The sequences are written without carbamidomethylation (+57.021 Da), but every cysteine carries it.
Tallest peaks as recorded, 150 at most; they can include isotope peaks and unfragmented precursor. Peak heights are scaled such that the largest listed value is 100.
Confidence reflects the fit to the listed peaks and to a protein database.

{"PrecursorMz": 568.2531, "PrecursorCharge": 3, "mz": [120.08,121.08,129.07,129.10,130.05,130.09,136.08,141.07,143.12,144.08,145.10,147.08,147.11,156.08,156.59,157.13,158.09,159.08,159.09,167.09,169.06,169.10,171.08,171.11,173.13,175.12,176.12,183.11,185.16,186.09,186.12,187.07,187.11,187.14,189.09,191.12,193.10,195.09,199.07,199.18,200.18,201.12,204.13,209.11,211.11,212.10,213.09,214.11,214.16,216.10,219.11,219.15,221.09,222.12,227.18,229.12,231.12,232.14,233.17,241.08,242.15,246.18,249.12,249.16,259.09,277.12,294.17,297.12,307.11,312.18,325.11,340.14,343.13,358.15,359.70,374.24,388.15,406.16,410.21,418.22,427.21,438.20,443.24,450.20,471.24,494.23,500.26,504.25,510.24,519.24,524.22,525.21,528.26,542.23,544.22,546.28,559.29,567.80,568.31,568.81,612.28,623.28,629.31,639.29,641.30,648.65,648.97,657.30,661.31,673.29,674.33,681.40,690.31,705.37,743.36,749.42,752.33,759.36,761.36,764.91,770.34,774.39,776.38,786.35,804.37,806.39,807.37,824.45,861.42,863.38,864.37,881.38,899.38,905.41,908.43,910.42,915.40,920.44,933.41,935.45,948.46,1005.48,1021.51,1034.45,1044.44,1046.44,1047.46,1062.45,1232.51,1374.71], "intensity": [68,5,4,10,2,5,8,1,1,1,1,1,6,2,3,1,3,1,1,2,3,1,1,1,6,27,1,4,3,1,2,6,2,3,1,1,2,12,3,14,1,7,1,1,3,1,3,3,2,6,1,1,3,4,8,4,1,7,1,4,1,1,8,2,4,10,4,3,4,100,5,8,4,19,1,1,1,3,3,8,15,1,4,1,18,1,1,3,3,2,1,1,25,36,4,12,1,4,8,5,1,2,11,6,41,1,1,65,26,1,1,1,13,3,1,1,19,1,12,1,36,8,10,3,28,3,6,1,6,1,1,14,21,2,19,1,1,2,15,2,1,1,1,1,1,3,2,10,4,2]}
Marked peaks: 120.08 imm F | 121.08 imm F M+1 | 136.08 imm Y | 143.12 IG-CO internal | 156.59 y(2) 2+ | 158.09 y(1)-NH3 | 159.08 GE-CO internal | 167.09 a(2) | 169.06 GE-H2O internal | 171.11 IG internal | 175.12 y(1) | 176.12 y(1) M+1 | 187.07 GE internal | 193.10 GY-CO internal | 195.09 b(2) | 201.12 EV-CO internal | 211.11 EV-H2O internal | 214.11 y(3) 2+ | 221.09 GY internal | 229.12 EV internal | 241.08 EE-H2O internal | 249.12 EF-CO internal | 259.09 EE internal | 277.12 EF internal | 294.17 y(2)-H2O | 312.18 y(2) | 340.14 b(3)-H2O | 358.15 b(3) | 388.15 EFE-H2O internal | 406.16 EFE internal | 427.21 y(3) | 443.24 a(4) | 450.20 y(7) 2+ | 471.24 b(4) | 500.26 a(5) | 510.24 b(5)-H2O | 524.22 y(4)-H2O | 525.21 y(4)-NH3 | 528.26 b(5) | 542.23 y(4) | 629.31 a(6) | 639.29 b(6)-H2O | 641.30 y(5) | 657.30 b(6) | 752.33 y(6)-H2O | 770.34 y(6) | 776.38 a(7) | 786.35 b(7)-H2O | 804.37 b(7) | 881.38 y(7)-H2O | 899.38 y(7) | 905.41 a(8) | 915.40 b(8)-H2O | 933.41 b(8) | 1034.45 a(9) | 1044.44 b(9)-H2O | 1062.45 b(9) | 1232.51 y(10)
Sequence: HGYIGEFEEVDDHR [very high, 99%]
Modifications: none
Monoisotopic mass: 1701.7383 Da
Matched intensity: 69%
Cleavages seen: 12 of 13
Taxon: Sordaria macrospora
Observed mass: 1701.737 Da
Order taken from the database: H1-G2

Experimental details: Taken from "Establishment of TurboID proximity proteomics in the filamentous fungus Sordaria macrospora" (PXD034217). In terms of species, the sample is from Sordaria macrospora. Sample conditions: material: mycelium; medium: Sordaria Westergaard's medium with 50 nM biotin and 40 mg/L arginine; time: 4 days growth; treatment: biotin boost 10 µM, 30 min; extract: biotin affinity purification (Strep-Tactin). Digestion of the proteins employed trypsin. Instrument used: Q Exactive HF. Fragment m/z values are singly charged equivalents where a charge could be assigned, and as recorded otherwise.